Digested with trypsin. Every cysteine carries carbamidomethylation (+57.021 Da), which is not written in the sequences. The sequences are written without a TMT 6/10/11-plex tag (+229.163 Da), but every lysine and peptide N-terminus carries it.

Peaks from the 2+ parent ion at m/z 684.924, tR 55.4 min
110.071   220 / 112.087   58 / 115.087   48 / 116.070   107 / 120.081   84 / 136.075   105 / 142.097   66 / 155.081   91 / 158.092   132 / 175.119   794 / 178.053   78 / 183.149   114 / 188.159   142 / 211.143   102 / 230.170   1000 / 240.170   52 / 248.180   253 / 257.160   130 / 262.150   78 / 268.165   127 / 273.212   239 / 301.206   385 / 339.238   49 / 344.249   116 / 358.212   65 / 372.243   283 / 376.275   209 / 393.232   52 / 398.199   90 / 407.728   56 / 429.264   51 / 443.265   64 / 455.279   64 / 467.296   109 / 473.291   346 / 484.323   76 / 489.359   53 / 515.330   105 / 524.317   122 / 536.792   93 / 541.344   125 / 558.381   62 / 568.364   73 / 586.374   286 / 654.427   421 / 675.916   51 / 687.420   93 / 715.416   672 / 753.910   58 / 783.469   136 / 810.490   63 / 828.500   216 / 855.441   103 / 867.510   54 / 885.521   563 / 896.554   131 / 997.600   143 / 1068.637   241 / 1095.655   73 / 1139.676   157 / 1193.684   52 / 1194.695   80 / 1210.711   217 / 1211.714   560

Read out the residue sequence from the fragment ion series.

Precursor: m/z 684.924; charge: 2+; neutral mass: 1367.833 Da.

Take water plus a proton (19.018) as the start and read the y series from the C-terminus:
y1 175.119: +156.101 = R
y ion 484.323: +309.204 = a stretch of undetermined residues
y ion 541.344: +57.021 = G
y ion 654.427: +113.083 = L/I
y ion 783.469: +129.042 = E
y ion 896.554: +113.085 = L/I
y ion 997.600: +101.046 = T
y ion 1068.637: +71.037 = A
Difference between MH+ and the last y ion: 300.20 = A with the terminal +229.16

b ladder (N-terminus first), start = proton (1.007):
b1 301.206: +300.199 = A with the terminal +229.16
b2 372.243: +71.037 = A
b3 473.291: +101.048 = T
b4 586.374: +113.083 = L/I
b5 715.416: +129.042 = E
b6 828.500: +113.084 = L/I
b7 885.521: +57.021 = G
b9 1095.655: +210.134 = perhaps L/I + P (order unknown)
From the last b ion to the whole peptide (MH+ - H2O): 255.18 = perhaps R + V (order unknown)

Joining the ladders at b 1095.655 and y 175.119: 99.07 = V

Combined: AATLELG<gap 210.134>VR. These steps give only the mass of each gap. L stands for leucine or isoleucine, which have the same mass.

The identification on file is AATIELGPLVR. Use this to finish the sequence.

- PL: calculated 210.137, observed 210.134
The peptide's calculated mass is 1367.834 Da.

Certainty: near certain, 99%
Labelled peaks:
112.087 → R-NH3 immonium
155.081 → GP internal
158.092 → y(1)-NH3
175.119 → y(1)
183.149 → PL-CO internal
211.143 → PL internal
230.170 → cleaved tag
257.160 → y(2)-NH3
268.165 → LGP internal
273.212 → a(1)
301.206 → b(1)
344.249 → a(2)
372.243 → b(2)
455.279 → b(3)-H2O
467.296 → y(4)-NH3
473.291 → b(3)
484.323 → y(4)
524.317 → y(5)-NH3
541.344 → y(5)
558.381 → a(4)
568.364 → b(4)-H2O
586.374 → b(4)
654.427 → y(6)
675.916 → parent-H2O++
687.420 → a(5)
715.416 → b(5)
783.469 → y(7)
810.490 → b(6)-H2O
828.500 → b(6)
867.510 → b(7)-H2O
885.521 → b(7)
896.554 → y(8)
997.600 → y(9)
1068.637 → y(10)
1095.655 → b(9)